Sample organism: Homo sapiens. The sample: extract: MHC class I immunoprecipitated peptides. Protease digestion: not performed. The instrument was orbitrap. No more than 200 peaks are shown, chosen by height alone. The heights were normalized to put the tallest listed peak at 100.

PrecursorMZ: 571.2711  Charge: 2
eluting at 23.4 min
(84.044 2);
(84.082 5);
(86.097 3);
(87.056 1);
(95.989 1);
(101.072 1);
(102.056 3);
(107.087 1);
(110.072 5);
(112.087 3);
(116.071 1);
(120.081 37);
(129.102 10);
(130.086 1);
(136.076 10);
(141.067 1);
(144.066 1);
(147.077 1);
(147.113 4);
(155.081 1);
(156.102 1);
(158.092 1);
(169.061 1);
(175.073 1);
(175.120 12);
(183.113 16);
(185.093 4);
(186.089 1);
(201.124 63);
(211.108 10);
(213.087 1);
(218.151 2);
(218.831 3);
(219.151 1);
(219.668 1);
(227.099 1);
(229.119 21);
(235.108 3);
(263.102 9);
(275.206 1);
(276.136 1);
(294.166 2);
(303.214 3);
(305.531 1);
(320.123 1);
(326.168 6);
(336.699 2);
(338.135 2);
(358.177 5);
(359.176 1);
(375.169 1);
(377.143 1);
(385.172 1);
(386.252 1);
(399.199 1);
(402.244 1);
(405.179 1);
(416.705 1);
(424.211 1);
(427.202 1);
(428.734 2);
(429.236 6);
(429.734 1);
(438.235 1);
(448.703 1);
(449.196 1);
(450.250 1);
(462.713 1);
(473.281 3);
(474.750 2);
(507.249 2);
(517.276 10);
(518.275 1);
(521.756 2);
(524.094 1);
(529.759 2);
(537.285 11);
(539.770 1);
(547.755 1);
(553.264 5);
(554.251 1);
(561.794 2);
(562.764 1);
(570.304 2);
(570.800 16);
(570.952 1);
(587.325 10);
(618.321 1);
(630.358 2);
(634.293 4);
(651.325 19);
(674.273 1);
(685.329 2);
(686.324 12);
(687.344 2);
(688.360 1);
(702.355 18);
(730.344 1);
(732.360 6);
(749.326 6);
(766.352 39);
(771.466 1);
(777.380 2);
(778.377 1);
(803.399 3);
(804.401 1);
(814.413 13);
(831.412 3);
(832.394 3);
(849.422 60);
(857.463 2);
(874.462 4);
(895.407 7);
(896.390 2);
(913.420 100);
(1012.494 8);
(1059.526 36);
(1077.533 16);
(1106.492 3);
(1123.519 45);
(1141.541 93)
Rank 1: EVFDNSM(ox)KR
Confidence: high, 99%
Mods: oxidation on M7
Precursor error: +3.8 ppm
Protein's organism: Homo sapiens
Precursor neutral mass: 1140.528 Da
Matched peaks: immonium E-H2O (84.044), immonium K-NH3 (84.082), immonium N (87.056), a1 (102.056), immonium R-NH3 (112.087), immonium F (120.081), y1-NH3 (158.092), y1 (175.120), a2 (201.124), b2-H2O (211.108), b2 (229.119), int. FD-CO (235.108), int. FD (263.102), int. M(ox)K (276.136), y5-CH4SO++ (294.166), y2 (303.214), y5++ (326.168), b3-H2O (358.177), y6-NH3++ (375.169), int. FDN (377.143), y3-CH4SO (386.252), y7-NH3++ (448.703), y3 (450.250), y4-CH4SO (473.281), y4 (537.285), y5-CH4SO (587.325), y5-NH3 (634.293), y5 (651.325), b6-H2O (674.273), y6-CH4SO (702.355), y6-NH3 (749.326), y6 (766.352), y7-CH4SO (849.422), y7-H2O (895.407), y7-NH3 (896.390), y7 (913.420), y8 (1012.494)